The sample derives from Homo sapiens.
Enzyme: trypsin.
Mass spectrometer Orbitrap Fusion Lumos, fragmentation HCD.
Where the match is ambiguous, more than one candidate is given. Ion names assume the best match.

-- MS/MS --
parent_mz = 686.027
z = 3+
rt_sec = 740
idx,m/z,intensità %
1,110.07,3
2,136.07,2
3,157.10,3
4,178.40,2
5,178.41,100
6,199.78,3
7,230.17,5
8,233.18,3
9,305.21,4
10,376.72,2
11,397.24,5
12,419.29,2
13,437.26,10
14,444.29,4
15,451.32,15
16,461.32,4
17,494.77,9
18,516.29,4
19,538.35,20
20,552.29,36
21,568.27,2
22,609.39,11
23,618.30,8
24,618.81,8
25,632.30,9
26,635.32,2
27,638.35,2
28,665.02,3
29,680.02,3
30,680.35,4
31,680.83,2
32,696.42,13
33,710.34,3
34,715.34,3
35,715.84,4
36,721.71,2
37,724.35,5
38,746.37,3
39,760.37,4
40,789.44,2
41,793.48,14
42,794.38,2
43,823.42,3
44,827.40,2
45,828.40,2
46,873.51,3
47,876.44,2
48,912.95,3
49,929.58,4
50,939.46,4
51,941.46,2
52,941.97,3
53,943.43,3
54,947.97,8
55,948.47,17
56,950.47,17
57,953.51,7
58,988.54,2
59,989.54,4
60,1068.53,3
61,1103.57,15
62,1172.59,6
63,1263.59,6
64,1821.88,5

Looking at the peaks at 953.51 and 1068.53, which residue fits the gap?
That is a gap of 115.02, so it matches aspartate (D) (residue mass 115.03).

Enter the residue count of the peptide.
Residues: 13.

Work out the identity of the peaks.
451.32 is y1; 538.35 is y2; 609.39 is y3; 696.42 is y4; 793.48 is y5; 397.24 is y5++; 953.51 is y6; 1068.53 is y7; 461.32 is b1; 873.51 is b5; 437.26 is b5++; 988.54 is b6; 494.77 is b6++; 1103.57 is b7; 552.29 is b7++; 1263.59 is b8; 632.30 is b8++; 680.83 is b9++; 724.35 is b10++; 715.34 is b10-H2O++; 794.38 is b12-H2O++; 680.02 is prec-H2O+++; 680.35 is prec-NH3+++; 305.21 is whole tag; 715.84 is b10-H2O++ M+1

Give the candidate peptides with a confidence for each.
(tmtpro)-RPISDDDC(cam)PSASK(tmtpro) (confident, 99%)

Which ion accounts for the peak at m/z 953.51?
m/z 953.51 is assigned as y6, that is, the last 6 residues (CPSASK), charge 1+.